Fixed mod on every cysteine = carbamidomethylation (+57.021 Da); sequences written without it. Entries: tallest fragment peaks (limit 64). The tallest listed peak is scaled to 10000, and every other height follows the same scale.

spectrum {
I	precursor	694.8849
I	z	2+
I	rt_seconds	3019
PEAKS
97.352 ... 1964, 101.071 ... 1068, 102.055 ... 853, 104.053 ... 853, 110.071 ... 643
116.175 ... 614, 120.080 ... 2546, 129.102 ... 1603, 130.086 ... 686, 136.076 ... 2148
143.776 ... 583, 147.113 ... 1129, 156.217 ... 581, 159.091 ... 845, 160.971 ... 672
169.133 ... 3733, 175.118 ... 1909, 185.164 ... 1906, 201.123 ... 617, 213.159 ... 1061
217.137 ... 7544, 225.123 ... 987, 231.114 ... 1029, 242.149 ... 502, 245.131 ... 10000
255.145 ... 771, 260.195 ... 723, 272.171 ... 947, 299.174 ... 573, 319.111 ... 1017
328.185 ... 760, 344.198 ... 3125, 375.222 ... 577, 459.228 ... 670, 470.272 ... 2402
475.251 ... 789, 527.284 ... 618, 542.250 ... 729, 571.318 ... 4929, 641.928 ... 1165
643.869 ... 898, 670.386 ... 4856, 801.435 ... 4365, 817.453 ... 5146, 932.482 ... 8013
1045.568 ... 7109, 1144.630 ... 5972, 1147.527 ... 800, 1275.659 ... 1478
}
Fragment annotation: y1 (175.118) | y2 (272.171) | y4 (470.272) | y5 (571.318) | y6 (670.386) | y7 (817.453) | y8 (932.482) | y9 (1045.568) | y10 (1144.630) | b2 (245.131) | b3 (344.198) | y2-NH3 (255.145) | a2 (217.137) | internal VL-CO (185.164) | internal VT (201.123) | internal VL (213.159) | internal MV (231.114) | internal VLD (328.185) | internal MVLD (459.228) | internal VLDF (475.251) | immonium M (104.053) | immonium F (120.080)
ID: IMVLDFVTPTPR, probability 99%
Modified residues: none
Monoisotopic mass: 1387.7534 Da
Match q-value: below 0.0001
Neutral mass: 1387.755 Da

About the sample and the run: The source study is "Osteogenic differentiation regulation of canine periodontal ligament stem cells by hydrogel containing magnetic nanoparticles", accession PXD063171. Species: Canis lupus lupus. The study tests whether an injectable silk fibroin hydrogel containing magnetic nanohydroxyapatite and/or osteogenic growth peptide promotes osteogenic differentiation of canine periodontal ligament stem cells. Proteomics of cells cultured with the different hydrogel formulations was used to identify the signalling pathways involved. Recorded for this sample: material: periodontal ligament stem cells. The protein sample was treated with trypsin for digestion. Instrument used: Q Exactive.